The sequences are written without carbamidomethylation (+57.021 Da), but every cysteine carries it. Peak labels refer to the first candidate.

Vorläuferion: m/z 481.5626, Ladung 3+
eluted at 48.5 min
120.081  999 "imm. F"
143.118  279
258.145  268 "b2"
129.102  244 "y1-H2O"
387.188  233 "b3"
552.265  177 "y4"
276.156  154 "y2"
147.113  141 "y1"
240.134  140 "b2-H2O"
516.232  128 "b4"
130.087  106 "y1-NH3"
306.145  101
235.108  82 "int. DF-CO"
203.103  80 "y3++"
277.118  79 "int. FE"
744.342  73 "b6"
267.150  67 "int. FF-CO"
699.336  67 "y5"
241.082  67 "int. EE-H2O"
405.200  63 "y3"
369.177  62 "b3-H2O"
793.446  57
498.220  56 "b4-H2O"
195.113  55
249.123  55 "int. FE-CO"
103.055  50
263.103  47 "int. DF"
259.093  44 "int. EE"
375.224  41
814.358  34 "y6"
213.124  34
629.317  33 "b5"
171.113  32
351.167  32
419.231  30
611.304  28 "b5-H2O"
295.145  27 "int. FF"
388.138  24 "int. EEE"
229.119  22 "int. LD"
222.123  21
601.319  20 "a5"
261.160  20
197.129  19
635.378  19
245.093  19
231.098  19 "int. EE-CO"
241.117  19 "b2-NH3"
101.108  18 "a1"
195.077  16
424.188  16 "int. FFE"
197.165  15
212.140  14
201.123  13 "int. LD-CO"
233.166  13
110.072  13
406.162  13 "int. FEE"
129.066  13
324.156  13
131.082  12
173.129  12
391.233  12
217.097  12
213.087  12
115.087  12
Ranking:
#1 KEEELDFFEEK (high)
Modified residues: none; Matched intensity: 79%; Bond coverage: 9 of 10

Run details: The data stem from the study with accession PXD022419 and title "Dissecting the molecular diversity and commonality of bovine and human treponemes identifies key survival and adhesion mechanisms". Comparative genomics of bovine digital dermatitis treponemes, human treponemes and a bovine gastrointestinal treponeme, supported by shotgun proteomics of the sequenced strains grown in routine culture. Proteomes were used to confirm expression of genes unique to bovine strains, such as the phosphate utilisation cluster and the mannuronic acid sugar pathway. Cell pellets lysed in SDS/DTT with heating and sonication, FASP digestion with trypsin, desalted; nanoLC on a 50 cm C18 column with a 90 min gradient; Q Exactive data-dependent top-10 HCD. Sample details: material: cell pellet. The protease here was trypsin. These spectra were measured on Q Exactive.